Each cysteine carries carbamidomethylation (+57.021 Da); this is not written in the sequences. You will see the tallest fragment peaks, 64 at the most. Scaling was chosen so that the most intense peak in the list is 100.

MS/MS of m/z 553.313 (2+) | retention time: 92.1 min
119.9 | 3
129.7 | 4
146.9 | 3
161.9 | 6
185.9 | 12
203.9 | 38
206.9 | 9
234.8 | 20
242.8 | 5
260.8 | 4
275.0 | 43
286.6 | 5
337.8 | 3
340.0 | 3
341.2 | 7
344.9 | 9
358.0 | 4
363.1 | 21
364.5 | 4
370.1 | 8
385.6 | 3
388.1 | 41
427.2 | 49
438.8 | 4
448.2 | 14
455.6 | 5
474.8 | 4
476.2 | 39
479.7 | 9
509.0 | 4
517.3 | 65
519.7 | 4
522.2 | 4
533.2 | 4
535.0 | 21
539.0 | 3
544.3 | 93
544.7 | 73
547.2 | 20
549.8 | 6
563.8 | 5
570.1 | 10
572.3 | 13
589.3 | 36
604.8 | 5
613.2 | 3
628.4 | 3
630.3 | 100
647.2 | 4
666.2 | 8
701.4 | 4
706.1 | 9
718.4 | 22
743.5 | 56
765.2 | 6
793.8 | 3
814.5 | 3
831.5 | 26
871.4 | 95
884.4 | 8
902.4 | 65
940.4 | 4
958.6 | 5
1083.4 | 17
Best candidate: FSQLLEIAGK
Estimated confidence: very high, 99%
Modified residues: none | Molecular formula: C51H84N12O15 | Calculated monoisotopic mass: 1104.6179 Da | Intensity explained: 72% | Cleavages seen: 9 of 9 | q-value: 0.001 | From protein: Elongation factor G (fusA2, K0N8C1) | Taxon: Desulfobacula toluolica | Precursor neutral mass: 1104.611 Da | Order not fixed by the main ion series: none
Annotation: {"146.9": "y1", "203.9": "y2", "206.9": "a2", "234.8": "b2", "275.0": "y3", "344.9": "b3-18", "363.1": "b3", "370.1": "y4-18", "388.1": "y4", "448.2": "a4", "476.2": "b4", "479.7": "y9(2+)", "517.3": "y5", "544.3": "precursor-18(2+)", "572.3": "b5-17", "589.3": "b5", "613.2": "y6-17", "630.3": "y6", "701.4": "b6-17", "718.4": "b6", "743.5": "y7", "814.5": "b7-17", "831.5": "b7", "871.4": "y8", "884.4": "b8-18", "902.4": "b8", "940.4": "y9-18", "958.6": "y9"}

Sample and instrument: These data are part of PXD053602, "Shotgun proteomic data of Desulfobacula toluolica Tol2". This sample is of Desulfobacula toluolica Tol2 origin. The study compares proteomes of the sulfate-reducing bacterium Desulfobacula toluolica Tol2 grown on different organic substrates, as part of a comparative proteogenomic analysis of six Desulfobacteraceae members. Soluble proteins were analysed by gel-free shotgun proteomics for each substrate condition. enzyme=trypsin. The experiment used Bruker Daltonics amaZon series as its mass spectrometer. Fragment tolerance: 0.5 m/z.